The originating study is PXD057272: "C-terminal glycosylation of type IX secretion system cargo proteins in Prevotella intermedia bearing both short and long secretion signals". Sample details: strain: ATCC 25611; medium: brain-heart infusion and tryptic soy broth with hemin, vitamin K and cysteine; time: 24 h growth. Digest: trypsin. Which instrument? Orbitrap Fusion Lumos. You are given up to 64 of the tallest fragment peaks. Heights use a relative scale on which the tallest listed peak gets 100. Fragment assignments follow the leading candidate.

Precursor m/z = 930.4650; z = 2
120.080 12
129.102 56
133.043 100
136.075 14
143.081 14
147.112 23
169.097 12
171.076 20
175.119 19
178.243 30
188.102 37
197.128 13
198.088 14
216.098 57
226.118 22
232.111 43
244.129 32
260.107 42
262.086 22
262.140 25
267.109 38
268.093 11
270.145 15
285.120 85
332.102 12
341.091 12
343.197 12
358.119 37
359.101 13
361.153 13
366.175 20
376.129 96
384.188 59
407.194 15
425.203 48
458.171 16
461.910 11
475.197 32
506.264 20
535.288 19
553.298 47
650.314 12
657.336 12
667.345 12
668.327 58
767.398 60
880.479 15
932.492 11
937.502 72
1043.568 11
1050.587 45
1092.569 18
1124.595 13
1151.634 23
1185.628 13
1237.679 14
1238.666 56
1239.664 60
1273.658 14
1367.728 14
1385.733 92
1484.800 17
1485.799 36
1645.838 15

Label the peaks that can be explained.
[(147.112, "y1"), (262.140, "y2"), (425.203, "y3"), (553.298, "y4"), (668.327, "y5"), (767.398, "y6"), (880.479, "y7"), (937.502, "y8"), (1050.587, "y9"), (1151.634, "y10"), (1238.666, "y11"), (1385.733, "y12"), (1484.800, "y13"), (216.098, "b2"), (376.129, "b3"), (475.197, "b4"), (129.102, "y1-H2O"), (244.129, "y2-H2O"), (407.194, "y3-H2O"), (535.288, "y4-H2O"), (650.314, "y5-H2O"), (1367.728, "y12-H2O"), (198.088, "b2-H2O"), (358.119, "b3-H2O"), (359.101, "b3-NH3"), (458.171, "b4-NH3"), (188.102, "a2"), (232.111, "int(C[Carbamidomethyl]V-CO)"), (260.107, "int(C[Carbamidomethyl]V)"), (262.086, "int(TC[Carbamidomethyl])"), (343.197, "int(VN[Deamidated]K)"), (361.153, "int(TC[Carbamidomethyl]V)"), (506.264, "int(VN[Deamidated]KY)"), (120.080, "imm. F"), (133.043, "imm. C(cam)"), (136.075, "imm. Y"), (1239.664, "y11+i")]

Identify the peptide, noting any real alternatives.
NTC[Carbamidomethyl]VFSTLGIVN[Deamidated]KYDK
Confidence in the match: 0.98

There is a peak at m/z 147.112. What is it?
That's y1 at m/z 147.112, in other words the last residue (K), charge 1+.

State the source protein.
Hemin-binding protein (PIOMA14_I_1548, A0A0S3UKL2), residues 438 to 453; the same sequence is also encoded elsewhere (other genes: 9).

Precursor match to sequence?
Calculation gives m/z 930.4640, hence an error of +1.0 ppm.